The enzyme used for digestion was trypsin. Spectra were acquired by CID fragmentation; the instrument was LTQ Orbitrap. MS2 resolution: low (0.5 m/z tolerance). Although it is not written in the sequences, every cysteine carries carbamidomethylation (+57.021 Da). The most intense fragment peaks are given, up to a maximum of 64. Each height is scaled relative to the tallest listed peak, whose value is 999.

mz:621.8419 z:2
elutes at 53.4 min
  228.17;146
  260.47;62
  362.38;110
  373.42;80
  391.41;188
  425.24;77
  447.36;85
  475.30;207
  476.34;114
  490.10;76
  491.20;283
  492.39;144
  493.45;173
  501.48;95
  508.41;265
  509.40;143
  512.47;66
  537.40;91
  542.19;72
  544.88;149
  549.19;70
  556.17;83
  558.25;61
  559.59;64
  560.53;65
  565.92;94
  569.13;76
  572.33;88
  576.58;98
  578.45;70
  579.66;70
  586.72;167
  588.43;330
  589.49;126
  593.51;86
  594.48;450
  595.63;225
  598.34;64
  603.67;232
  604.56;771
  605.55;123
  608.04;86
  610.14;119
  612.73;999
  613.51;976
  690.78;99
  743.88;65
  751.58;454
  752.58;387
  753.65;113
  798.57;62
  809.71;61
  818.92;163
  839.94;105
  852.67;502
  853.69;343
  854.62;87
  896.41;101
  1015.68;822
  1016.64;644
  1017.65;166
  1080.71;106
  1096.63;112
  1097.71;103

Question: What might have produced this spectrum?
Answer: LNYTYSQLLK - very high

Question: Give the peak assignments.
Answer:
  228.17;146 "b2"
  260.47;62 "y2"
  362.38;110 "none"
  373.42;80 "none"
  391.41;188 "b3"
  425.24;77 "none"
  447.36;85 "none"
  475.30;207 "b4-NH3"
  476.34;114 "none"
  490.10;76 "none"
  491.20;283 "none"
  492.39;144 "none"
  493.45;173 "none"
  501.48;95 "y4"
  508.41;265 "y8++"
  509.40;143 "none"
  512.47;66 "none"
  537.40;91 "none"
  542.19;72 "none"
  544.88;149 "none"
  549.19;70 "none"
  556.17;83 "none"
  558.25;61 "none"
  559.59;64 "none"
  560.53;65 "none"
  565.92;94 "none"
  569.13;76 "none"
  572.33;88 "none"
  576.58;98 "none"
  578.45;70 "none"
  579.66;70 "none"
  586.72;167 "none"
  588.43;330 "y5"
  589.49;126 "y5 isotope"
  593.51;86 "none"
  594.48;450 "none"
  595.63;225 "none"
  598.34;64 "none"
  603.67;232 "none"
  604.56;771 "none"
  605.55;123 "none"
  608.04;86 "none"
  610.14;119 "none"
  612.73;999 "p-H2O++"
  613.51;976 "none"
  690.78;99 "none"
  743.88;65 "none"
  751.58;454 "y6"
  752.58;387 "none"
  753.65;113 "none"
  798.57;62 "none"
  809.71;61 "none"
  818.92;163 "none"
  839.94;105 "none"
  852.67;502 "y7"
  853.69;343 "y7 isotope"
  854.62;87 "none"
  896.41;101 "none"
  1015.68;822 "y8"
  1016.64;644 "y8 isotope"
  1017.65;166 "none"
  1080.71;106 "none"
  1096.63;112 "b9"
  1097.71;103 "none"

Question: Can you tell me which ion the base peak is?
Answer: Identity of m/z 612.73: p-H2O++ - the whole peptide after loss of water.